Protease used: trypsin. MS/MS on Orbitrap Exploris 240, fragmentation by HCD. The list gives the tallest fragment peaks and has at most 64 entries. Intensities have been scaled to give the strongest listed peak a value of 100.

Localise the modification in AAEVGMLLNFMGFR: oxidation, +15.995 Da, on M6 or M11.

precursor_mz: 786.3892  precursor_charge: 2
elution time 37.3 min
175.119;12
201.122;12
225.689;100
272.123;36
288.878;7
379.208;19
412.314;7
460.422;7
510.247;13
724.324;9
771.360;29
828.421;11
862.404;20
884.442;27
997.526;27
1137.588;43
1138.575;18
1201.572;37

The site is M6, that is, AAEVGM[Oxidation]LLNFMGFR. ion(s): y6 at 771.360, y7 at 884.442 and y8 at 997.526 | fits: M6 | does not fit: M11.

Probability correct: 99%
Peak annotations: [(175.119, "y1"), (272.123, "b3"), (379.208, "y3"), (510.247, "y4"), (771.360, "y6"), (884.442, "y7"), (997.526, "y8"), (1137.588, "y10-CH4SO"), (1201.572, "y10")]